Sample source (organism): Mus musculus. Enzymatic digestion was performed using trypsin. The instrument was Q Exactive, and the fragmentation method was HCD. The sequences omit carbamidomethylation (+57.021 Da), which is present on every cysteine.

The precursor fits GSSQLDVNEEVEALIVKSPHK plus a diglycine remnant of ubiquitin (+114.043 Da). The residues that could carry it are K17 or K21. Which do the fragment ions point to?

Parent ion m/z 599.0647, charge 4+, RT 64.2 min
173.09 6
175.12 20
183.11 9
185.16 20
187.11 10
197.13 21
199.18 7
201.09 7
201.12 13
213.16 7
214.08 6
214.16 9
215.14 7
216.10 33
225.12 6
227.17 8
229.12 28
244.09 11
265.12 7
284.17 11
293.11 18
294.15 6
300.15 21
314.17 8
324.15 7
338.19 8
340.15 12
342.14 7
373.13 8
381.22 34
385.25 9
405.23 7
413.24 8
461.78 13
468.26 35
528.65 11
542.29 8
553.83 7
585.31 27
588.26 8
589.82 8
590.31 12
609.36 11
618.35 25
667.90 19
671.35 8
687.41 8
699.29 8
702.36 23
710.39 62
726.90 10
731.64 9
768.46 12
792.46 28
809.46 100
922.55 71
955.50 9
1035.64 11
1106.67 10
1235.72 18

The answer is K17, corresponding to GSSQLDVNEEVEALIVK(gg)SPHK. The modification must be on K17, not on K21, to fit y2 at 284.17, y3 at 381.22 and y4 at 468.26.

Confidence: confident, 99%
Annotated peaks:
| m/z | ion |
|---|---|
| 284.17 | y2 |
| 381.22 | y3 |
| 468.26 | y4 |
| 710.39 | y5 |
| 809.46 | y6 |
| 405.23 | y6(2+) |
| 922.55 | y7 |
| 461.78 | y7(2+) |
| 1035.64 | y8 |
| 1106.67 | y9 |
| 553.83 | y9(2+) |
| 1235.72 | y10 |
| 618.35 | y10(2+) |
| 667.90 | y11(2+) |
| 588.26 | b6 |
| 609.36 | y10-H2O(2+) |
| 214.08 | b3-H2O |
| 342.14 | b4-H2O |
| 173.09 | internal EA-CO |
| 185.16 | internal IV-CO |
| 199.18 | internal LI-CO |
| 201.09 | internal EA |
| 201.12 | internal LD-CO |
| 213.16 | internal IV |
| 216.10 | internal SQ |
| 227.17 | internal LI |
| 229.12 | internal LD |
| 244.09 | internal NE |
| 300.15 | internal VEA |
| 314.17 | internal EAL |
| 373.13 | internal NEE |
| 413.24 | internal VEAL |